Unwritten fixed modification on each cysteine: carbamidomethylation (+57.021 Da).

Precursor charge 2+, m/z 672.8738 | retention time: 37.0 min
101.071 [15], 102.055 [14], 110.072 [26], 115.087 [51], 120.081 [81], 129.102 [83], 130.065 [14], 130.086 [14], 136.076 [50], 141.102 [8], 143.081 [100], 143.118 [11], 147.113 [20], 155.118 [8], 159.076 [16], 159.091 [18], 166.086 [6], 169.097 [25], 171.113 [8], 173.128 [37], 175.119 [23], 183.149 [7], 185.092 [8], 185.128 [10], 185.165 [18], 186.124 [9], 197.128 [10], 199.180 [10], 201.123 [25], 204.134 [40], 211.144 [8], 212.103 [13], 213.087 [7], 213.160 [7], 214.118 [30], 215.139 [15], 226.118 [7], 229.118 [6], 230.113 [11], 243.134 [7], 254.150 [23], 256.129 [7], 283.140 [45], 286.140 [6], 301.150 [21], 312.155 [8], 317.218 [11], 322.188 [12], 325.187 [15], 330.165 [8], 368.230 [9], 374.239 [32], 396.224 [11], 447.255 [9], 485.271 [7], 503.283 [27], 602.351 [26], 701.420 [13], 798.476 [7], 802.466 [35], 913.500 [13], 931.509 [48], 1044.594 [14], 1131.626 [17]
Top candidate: AAASIETVVEGIGK, confident, 99%
Modifications: none
Calculated monoisotopic mass: 1343.7296 Da
Precursor error: +2.5 ppm
Matched intensity: 66%
Cleavages seen: 12 of 13
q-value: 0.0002
Ions assigned: 147.113 -> y1 | 204.134 -> y2 | 317.218 -> y3 | 374.239 -> y4 | 503.283 -> y5 | 602.351 -> y6 | 701.420 -> y7 | 802.466 -> y8 | 931.509 -> y9 | 1044.594 -> y10 | 1131.626 -> y11 | 143.081 -> b2 | 214.118 -> b3 | 301.150 -> b4 | 129.102 -> y1-H2O | 130.086 -> y1-NH3 | 485.271 -> y5-H2O | 913.500 -> y9-H2O | 283.140 -> b4-H2O | 396.224 -> b5-H2O | 115.087 -> a2 | 186.124 -> a3 | 143.118 -> int. GI-CO | 159.076 -> int. AS | 171.113 -> int. GI | 173.128 -> int. SI-CO | 201.123 -> int. SI | 212.103 -> int. AAS-H2O | 215.139 -> int. IE-CO | 229.118 -> int. VE | 230.113 -> int. AAS | 243.134 -> int. IE | 286.140 -> int. VEG | 312.155 -> int. SIE-H2O | 330.165 -> int. SIE | 102.055 -> imm E

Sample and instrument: In terms of species, the sample is from Roseburia intestinalis L1-82. Recorded for this sample: strain: L1-82; genome: PRJNA30005; medium: YCFA with 0.5% acetylated galactoglucomannan; time: mid-exponential phase. The digestion used trypsin. Instrument: Q Exactive (fragmentation by HCD).